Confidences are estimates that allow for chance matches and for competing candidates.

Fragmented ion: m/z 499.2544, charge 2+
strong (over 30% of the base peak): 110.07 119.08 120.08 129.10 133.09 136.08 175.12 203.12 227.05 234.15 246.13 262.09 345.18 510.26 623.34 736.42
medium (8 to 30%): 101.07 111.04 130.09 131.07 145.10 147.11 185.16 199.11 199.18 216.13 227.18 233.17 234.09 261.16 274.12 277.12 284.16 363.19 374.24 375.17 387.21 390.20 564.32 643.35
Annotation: [(120.08, "Imm-F"), (129.10, "y1-H2O"), (130.09, "y1-NH3"), (147.11, "y1"), (199.18, "internal IL-CO"), (216.13, "y2-H2O"), (227.18, "internal IL"), (233.17, "internal LF-CO"), (234.09, "a2"), (234.15, "y2"), (246.13, "internal C[Carbamidomethyl]I-CO"), (261.16, "internal LF"), (262.09, "b2"), (274.12, "internal C[Carbamidomethyl]I"), (277.12, "internal FE"), (345.18, "y3-H2O"), (363.19, "y3"), (374.24, "internal ILF"), (375.17, "b3"), (387.21, "internal C[Carbamidomethyl]IL"), (390.20, "internal LFE"), (510.26, "y4"), (623.34, "y5"), (736.42, "y6")]
Peptide candidates:
#1 TC[Carbamidomethyl]ILFESK [99%]
Modified residues: carbamidomethylation on C2 | Precursor mass error: -0.8 ppm | Intensity explained: 65% | Bonds covered: 6 of 7 | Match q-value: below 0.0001 | Organism: Homo sapiens | Order not shown by the fragments: T1-C2

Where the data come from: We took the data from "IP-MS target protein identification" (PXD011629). Sample details: material: SDS-PAGE gel band of immunoprecipitate; treatment: immunoprecipitation with monoclonal antibody; extract: antibody pull-down, in-gel digest. Enzymatic digestion was performed using trypsin. MS2 fragmentation method: HCD.